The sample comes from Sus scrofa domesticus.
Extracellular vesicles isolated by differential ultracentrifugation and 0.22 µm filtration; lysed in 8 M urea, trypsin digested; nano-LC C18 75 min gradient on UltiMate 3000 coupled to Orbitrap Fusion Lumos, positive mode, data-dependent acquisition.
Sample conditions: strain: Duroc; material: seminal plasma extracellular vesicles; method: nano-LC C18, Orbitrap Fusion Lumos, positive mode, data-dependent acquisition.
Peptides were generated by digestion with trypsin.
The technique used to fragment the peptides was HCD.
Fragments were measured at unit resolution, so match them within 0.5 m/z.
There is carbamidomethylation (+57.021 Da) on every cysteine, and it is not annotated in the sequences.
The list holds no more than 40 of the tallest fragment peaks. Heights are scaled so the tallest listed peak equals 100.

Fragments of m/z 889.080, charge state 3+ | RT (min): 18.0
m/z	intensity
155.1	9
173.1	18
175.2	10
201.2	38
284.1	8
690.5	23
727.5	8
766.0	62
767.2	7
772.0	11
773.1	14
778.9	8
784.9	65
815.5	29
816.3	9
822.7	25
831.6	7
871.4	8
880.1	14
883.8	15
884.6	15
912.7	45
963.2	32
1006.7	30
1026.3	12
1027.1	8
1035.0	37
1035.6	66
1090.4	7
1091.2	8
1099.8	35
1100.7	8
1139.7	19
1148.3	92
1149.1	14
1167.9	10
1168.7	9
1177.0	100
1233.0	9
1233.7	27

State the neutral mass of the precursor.
2664.218 Da, the result of (m/z minus 1.00728) times 3.

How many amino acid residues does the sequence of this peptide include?
A total of 23 residues.

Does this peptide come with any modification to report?
No, nothing to report.

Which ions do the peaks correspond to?
mz,ion
173.1,a2+
175.2,y1+
201.2,b2+
690.5,y10++ or y17+++
766.0,y19+++
772.0,y11++
784.9,y20+++
815.5,y12++
822.7,y21+++
871.4,a10+
912.7,y14++
963.2,y15++
1006.7,y16++
1026.3,y17-H2O++ or y17-NH3++
1035.0,y17++
1090.4,y18-H2O++
1099.8,y18++
1148.3,y19++
1177.0,y20++
1233.0,y21++

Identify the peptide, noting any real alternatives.
- AELGPEGSTGHSYNQYSQRYHQR 99%

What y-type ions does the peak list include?
y1, y11, y12, y14, y15, y16, y17, y18, y19, y20 and y21.

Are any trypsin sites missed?
1, located after R19.